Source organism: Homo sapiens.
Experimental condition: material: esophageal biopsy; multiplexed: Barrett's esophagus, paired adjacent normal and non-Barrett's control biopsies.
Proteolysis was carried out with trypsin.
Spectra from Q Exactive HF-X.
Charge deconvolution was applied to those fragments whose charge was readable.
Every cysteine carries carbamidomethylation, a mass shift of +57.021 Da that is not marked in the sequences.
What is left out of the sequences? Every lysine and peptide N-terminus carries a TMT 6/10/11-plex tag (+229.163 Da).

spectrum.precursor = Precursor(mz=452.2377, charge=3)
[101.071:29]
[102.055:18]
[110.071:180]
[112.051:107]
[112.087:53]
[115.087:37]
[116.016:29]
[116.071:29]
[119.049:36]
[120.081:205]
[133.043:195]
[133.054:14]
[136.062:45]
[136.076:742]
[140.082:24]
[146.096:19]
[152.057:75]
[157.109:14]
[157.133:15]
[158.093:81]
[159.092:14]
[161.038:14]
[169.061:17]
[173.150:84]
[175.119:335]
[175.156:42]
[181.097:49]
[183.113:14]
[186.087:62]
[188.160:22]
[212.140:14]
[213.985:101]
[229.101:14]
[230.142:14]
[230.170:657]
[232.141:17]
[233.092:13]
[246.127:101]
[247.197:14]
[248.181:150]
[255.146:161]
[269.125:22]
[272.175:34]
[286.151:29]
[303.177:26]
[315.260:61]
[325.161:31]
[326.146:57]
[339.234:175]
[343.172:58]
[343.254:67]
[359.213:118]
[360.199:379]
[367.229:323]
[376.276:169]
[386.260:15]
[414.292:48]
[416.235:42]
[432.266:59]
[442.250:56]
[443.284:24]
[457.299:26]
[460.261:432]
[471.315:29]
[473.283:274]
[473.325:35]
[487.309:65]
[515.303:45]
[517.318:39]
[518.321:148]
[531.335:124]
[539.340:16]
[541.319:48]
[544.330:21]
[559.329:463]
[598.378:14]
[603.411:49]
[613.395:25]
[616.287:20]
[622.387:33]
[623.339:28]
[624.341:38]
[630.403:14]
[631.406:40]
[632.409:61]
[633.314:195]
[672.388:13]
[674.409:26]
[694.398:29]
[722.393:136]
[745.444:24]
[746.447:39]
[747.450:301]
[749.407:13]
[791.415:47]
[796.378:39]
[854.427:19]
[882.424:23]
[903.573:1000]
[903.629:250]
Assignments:
m/z 136.08: imm. Y
m/z 230.17: tag ion
m/z 559.33: b3
m/z 460.26: b2
m/z 360.20: y3
m/z 175.12: y1
m/z 473.28: y4
m/z 633.31: y5
m/z 133.04: imm. C(cam)
m/z 722.39: b4
m/z 531.34: a3
m/z 359.21: b1
m/z 158.09: y1-NH3
m/z 432.27: a2
m/z 343.17: y3-NH3
m/z 442.25: b2-H2O
m/z 112.09: imm. R-NH3
m/z 541.32: b3-H2O
m/z 796.38: y6
m/z 101.07: imm. Q
m/z 694.40: a4
m/z 286.15: y2-NH3
m/z 303.18: y2
m/z 882.42: b5
m/z 616.29: y5-NH3
m/z 854.43: a5
m/z 102.06: imm. E
m/z 157.11: y1-H2O
Proposed sequence: ETVYCIGQR (prob. 99%)
PTMs: only the fixed ones; Molecular formula: C55[13C]4H96N15[15N]O18S; Monoisotopic mass: 1353.6914 Da; Matched intensity: 47%; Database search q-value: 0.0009; Source protein: SH2/SH3 adapter protein NCK1 (NCK1, P16333); Location: 336-344; Measured neutral mass: 1353.691 Da; Stretches of unproven order: none